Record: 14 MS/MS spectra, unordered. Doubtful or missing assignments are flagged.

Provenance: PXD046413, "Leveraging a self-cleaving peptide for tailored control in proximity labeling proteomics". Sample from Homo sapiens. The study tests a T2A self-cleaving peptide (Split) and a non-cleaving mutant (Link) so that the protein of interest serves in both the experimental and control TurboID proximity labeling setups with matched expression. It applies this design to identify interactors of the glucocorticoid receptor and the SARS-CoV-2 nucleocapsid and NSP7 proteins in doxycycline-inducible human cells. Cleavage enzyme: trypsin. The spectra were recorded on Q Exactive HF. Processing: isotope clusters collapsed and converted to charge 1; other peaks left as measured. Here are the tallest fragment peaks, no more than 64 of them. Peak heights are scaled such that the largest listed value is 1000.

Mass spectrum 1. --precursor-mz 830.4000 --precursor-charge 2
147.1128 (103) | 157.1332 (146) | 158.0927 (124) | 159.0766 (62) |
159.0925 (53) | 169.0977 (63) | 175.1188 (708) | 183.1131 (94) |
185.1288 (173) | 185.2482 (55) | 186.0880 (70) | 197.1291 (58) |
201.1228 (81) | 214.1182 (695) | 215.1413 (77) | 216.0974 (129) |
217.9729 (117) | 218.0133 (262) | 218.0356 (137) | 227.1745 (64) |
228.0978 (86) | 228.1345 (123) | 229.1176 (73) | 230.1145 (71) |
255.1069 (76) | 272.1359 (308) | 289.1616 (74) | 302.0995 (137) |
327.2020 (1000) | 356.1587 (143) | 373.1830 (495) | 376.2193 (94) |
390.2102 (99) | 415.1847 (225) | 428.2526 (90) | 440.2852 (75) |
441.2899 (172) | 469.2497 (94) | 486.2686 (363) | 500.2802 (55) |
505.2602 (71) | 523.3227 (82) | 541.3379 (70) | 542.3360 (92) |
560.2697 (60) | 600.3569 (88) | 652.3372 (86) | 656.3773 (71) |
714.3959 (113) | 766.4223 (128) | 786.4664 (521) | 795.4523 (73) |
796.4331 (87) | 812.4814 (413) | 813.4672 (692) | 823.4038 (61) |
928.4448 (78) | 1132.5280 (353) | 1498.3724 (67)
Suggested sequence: LADDLGFEFFEASAK, probable
Elemental formula: C77H110N16O25 | Monoisotopic mass: 1658.7828 Da
Ions assigned:
1132.5280 y10
415.1847 b4
185.1288 b2
157.1332 a2
147.1128 y1
376.2193 y4
652.3372 y6
201.1228 y2-NH3
928.4448 y8
505.2602 y5

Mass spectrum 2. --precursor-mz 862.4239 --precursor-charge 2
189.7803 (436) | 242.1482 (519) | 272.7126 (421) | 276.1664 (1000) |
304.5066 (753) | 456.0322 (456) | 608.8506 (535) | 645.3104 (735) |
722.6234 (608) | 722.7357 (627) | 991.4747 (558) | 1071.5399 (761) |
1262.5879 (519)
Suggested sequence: QLSMSSADSADAKRTR, uncertain
Ions assigned:
276.1664 y2
242.1482 b2

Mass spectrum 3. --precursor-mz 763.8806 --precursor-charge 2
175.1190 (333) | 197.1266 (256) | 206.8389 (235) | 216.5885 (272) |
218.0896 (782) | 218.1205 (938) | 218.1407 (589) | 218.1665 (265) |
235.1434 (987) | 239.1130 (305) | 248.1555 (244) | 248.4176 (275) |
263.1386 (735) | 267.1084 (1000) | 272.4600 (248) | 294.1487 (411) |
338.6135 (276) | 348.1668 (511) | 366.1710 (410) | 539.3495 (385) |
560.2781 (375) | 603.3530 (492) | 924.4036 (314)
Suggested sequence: HEVASVEGDPVIM(ox)K, probable
Elemental formula: C65H107N17O23S | Monoisotopic mass: 1525.7446 Da
Ions assigned:
267.1084 b2
348.1668 b3-H2O
603.3530 y5
294.1487 y2
924.4036 b9
239.1130 a2

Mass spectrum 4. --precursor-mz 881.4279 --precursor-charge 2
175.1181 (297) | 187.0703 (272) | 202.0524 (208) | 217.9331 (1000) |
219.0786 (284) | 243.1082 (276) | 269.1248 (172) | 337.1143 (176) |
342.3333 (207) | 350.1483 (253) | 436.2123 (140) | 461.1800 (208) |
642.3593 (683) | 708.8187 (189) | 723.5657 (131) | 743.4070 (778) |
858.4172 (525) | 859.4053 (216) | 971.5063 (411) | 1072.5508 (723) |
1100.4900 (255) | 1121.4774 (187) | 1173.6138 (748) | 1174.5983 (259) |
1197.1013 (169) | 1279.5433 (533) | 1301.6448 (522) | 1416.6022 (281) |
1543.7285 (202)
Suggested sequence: AM(ox)NQQTTLDTPQLER, secure
Elemental formula: C71H120N22O28S | Monoisotopic mass: 1760.8363 Da
Ions assigned:
743.4070 y6
1173.6138 y10
1072.5508 y9
642.3593 y5
858.4172 y7
1301.6448 y11
971.5063 y8
175.1181 y1
219.0786 b2
243.1082 int(NQ)
461.1800 b4
269.1248 b3-CH4SO

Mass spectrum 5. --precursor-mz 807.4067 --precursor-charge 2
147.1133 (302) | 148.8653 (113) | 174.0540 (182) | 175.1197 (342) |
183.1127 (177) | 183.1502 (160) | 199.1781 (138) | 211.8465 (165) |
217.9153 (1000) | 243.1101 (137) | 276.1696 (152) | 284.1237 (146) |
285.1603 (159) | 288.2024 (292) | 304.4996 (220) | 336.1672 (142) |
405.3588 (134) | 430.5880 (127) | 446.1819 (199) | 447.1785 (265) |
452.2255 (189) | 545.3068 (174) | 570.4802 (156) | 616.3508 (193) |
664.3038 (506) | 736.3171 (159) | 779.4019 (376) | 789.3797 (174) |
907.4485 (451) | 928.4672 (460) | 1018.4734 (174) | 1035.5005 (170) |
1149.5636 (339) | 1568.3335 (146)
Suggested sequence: IGFFNQQYAEQLR, secure
Elemental formula: C74H108N20O21 | Monoisotopic mass: 1612.7998 Da
Ions assigned:
907.4485 y7
779.4019 y6
175.1197 y1
1149.5636 y9
288.2024 y2
616.3508 y5
545.3068 y4

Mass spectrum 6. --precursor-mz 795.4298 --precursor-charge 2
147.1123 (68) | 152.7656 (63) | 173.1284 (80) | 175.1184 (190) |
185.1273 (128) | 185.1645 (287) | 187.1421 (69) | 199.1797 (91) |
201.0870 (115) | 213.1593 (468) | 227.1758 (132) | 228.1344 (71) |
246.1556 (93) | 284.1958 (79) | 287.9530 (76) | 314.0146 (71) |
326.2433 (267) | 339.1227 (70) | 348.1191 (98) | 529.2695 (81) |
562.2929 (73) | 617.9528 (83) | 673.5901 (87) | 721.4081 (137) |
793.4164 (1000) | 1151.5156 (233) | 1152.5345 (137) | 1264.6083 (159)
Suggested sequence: VLILADGDPSSFLSR, probable
Elemental formula: C71H116N18O23 | Monoisotopic mass: 1588.8461 Da
Ions assigned:
793.4164 y7
213.1593 b2
185.1645 a2
326.2433 b3
1151.5156 y11
175.1184 y1
1264.6083 y12
227.1758 int(LI)
185.1273 int(LA)
199.1797 int(LI-CO)

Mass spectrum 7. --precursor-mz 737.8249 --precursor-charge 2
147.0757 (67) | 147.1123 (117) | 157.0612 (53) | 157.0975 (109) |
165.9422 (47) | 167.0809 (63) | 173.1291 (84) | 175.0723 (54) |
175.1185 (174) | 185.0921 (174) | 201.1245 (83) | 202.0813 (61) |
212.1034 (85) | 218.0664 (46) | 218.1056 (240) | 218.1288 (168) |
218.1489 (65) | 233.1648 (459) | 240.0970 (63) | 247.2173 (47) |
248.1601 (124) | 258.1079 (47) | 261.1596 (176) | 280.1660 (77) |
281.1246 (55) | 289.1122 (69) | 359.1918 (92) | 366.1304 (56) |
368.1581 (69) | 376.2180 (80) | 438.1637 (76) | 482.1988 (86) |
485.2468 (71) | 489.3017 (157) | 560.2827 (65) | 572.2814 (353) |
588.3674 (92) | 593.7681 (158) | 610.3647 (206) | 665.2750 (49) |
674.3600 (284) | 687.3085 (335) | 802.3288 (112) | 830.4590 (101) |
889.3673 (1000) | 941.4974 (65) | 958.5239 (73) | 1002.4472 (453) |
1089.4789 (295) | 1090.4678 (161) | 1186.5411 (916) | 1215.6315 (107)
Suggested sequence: SSNPSISDDSYFR, secure
Elemental formula: C62H91N17O25 | Monoisotopic mass: 1473.6372 Da
Ions assigned:
889.3673 y7
1186.5411 y10
1002.4472 y8
572.2814 y4
687.3085 y5
1089.4789 y9
185.0921 int(PS)
175.1185 y1
593.7681 y10 2+
802.3288 y6
157.0975 int(PS-CO)
212.1034 int(NP)
173.1291 int(SI-CO)
201.1245 int(SI)
485.2468 y3
289.1122 b3
368.1581 b4-H2O
147.0757 a2
167.0809 int(PS-H2O)
202.0813 int(SN)
366.1304 int(DSY)
175.0723 b2
157.0612 b2-H2O

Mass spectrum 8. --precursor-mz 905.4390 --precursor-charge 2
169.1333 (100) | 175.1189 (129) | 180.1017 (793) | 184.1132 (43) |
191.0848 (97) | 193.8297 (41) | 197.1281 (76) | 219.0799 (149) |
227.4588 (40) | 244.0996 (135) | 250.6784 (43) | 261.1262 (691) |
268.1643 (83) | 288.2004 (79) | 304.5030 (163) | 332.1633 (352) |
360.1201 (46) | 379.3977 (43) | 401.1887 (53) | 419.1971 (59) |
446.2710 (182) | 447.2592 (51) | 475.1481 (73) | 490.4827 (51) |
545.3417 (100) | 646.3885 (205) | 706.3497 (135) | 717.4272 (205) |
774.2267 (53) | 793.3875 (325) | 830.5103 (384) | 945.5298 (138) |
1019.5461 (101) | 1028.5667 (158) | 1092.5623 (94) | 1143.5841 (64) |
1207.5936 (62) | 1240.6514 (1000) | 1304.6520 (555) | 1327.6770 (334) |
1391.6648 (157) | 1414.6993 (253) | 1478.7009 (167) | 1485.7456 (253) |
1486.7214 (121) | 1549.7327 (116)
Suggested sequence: IM(ox)ASSPDM(ox)DLATVSALR, secure
Elemental formula: C74H128N20O28S2 | Monoisotopic mass: 1808.8648 Da
Ions assigned:
1240.6514 y12-CH4SO
261.1262 b2
1304.6520 y12
830.5103 y8
332.1633 b3
1327.6770 y13-CH4SO
1485.7456 y15-CH4SO
646.3885 y6
717.4272 y7
446.2710 y4
1478.7009 y14
1028.5667 y10-CH4SO
1391.6648 y13
219.0799 int(M(ox)A)
945.5298 y9
175.1189 y1
1549.7327 y15
545.3417 y5
191.0848 int(M(ox)A-CO)
1092.5623 y10
268.1643 b3-CH4SO
288.2004 y2
197.1281 b2-CH4SO
475.1481 int(PDM(ox)D)
1207.5936 y11
419.1971 b4
401.1887 b4-H2O
360.1201 int(PDM(ox))

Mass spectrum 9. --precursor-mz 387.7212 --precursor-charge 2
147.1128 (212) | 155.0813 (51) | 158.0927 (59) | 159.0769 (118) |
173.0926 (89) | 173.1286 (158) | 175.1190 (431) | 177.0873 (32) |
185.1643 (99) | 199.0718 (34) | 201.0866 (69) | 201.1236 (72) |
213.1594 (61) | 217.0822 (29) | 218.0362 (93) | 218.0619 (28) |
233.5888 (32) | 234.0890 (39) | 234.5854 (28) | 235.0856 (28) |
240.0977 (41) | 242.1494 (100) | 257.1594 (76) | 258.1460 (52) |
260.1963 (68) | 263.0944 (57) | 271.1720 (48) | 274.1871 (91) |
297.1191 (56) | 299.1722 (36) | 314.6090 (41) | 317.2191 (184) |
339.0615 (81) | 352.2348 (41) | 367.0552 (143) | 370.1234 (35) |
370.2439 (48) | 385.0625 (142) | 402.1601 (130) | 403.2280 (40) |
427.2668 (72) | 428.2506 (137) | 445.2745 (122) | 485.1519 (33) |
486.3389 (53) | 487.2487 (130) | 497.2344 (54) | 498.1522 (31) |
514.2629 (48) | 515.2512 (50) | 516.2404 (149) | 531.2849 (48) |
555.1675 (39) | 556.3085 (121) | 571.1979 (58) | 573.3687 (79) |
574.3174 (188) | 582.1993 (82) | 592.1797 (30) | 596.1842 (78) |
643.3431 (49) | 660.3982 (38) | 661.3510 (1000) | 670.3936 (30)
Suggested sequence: LSEQGLK, secure
Elemental formula: C33H59N9O12 | Monoisotopic mass: 773.4283 Da
Ions assigned:
661.3510 y6
147.1128 y1
574.3174 y5
317.2191 y3
173.1286 a2
428.2506 y4-NH3
402.1601 int(SEQG)
487.2487 a5
445.2745 y4
556.3085 y5-H2O
427.2668 y4-H2O
201.1236 b2
260.1963 y2
497.2344 b5-H2O
515.2512 b5
643.3431 y6-H2O
299.1722 int(QGL)
199.0718 int(SE-H2O)
217.0822 int(SE)

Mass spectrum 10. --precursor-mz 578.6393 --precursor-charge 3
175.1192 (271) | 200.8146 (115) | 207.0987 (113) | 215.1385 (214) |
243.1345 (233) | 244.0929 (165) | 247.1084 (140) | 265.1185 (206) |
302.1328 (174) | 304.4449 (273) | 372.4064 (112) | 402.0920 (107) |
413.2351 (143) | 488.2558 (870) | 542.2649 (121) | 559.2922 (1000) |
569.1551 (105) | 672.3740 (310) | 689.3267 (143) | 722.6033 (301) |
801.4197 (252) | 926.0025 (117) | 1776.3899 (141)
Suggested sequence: GVM(ox)GTILTMVRTEGPR, outside chance; GVMGTILTM(ox)VRTEGPR, outside chance; SERFATNLRNEIQR, outside chance
Ions assigned for the first candidate:
559.2922 y5
175.1192 y1
542.2649 y5-NH3

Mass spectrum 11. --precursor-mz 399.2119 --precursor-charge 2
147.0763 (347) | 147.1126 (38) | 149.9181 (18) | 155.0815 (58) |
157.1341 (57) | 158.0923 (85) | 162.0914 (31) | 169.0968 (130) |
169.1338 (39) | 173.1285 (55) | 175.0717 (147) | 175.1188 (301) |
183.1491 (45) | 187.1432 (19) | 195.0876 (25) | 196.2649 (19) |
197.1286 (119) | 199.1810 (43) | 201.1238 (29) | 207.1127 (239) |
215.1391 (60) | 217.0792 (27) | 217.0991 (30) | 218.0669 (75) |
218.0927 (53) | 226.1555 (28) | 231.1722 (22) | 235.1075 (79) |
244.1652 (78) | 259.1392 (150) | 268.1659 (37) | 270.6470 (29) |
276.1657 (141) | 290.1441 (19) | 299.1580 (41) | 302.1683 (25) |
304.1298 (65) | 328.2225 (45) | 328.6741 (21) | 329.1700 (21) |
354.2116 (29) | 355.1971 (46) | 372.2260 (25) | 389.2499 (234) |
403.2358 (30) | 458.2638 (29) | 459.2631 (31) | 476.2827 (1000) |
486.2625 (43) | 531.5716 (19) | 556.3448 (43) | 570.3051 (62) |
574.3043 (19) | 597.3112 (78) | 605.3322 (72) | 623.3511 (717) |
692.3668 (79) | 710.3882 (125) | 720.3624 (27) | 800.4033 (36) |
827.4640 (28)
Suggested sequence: SSFSITR, secure
Elemental formula: C34H56N10O12 | Monoisotopic mass: 796.4079 Da
Ions assigned:
476.2827 y4
623.3511 y5
147.0763 a2
175.1188 y1
207.1127 int(SF-CO)
389.2499 y3
259.1392 y2-NH3
175.0717 b2
276.1657 y2
710.3882 y6
197.1286 int(IT-H2O)
158.0923 y1-NH3
235.1075 int(SF)
692.3668 y6-H2O
304.1298 b3-H2O
215.1391 int(IT)
173.1285 int(SI-CO)
217.0991 int(SF-H2O)
201.1238 int(SI)
302.1683 int(SIT)
372.2260 y3-NH3
187.1432 int(IT-CO)

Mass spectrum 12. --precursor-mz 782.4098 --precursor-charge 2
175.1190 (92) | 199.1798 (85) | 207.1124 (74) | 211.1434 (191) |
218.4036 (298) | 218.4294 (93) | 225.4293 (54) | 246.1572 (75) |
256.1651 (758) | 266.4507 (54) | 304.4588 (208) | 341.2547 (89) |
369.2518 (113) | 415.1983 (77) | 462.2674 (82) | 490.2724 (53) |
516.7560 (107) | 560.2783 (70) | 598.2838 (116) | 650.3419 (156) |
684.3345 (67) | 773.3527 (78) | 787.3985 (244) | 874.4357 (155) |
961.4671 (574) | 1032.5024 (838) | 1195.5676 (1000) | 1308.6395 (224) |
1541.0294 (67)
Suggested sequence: AALLYASSHSTLSSR, secure
Elemental formula: C67H110N20O23 | Monoisotopic mass: 1562.8053 Da
Ions assigned:
1195.5676 y11
1032.5024 y10
256.1651 b3
961.4671 y9
787.3985 y7
1308.6395 y12
650.3419 y6
874.4357 y8
598.2838 y11 2+
369.2518 b4
516.7560 y10 2+
175.1190 y1
341.2547 a4
462.2674 y4

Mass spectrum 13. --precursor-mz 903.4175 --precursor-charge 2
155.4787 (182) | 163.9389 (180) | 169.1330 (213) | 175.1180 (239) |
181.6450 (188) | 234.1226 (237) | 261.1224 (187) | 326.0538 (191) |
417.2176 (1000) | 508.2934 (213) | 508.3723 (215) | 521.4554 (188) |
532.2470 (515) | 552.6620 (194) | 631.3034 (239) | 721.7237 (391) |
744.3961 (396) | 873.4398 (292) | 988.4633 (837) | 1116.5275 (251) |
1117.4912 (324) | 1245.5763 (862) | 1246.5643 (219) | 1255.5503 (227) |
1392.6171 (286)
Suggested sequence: GELNFEQDELVDGGQR, secure
Elemental formula: C75H116N22O30 | Monoisotopic mass: 1804.8228 Da
Ions assigned:
417.2176 y4
1245.5763 y11
988.4633 y9
532.2470 y5
744.3961 y7
873.4398 y8
1392.6171 y12
1116.5275 y10
175.1180 y1
631.3034 y6

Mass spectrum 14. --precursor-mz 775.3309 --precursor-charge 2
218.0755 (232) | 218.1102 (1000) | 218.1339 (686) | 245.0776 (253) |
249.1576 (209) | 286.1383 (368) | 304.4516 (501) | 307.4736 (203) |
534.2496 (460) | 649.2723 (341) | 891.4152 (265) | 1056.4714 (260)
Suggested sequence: LGDEDEEIDGDTNK, probable
Elemental formula: C61H96N16O31 | Monoisotopic mass: 1548.6427 Da
Ions assigned:
534.2496 y5
286.1383 b3
649.2723 y6
891.4152 y8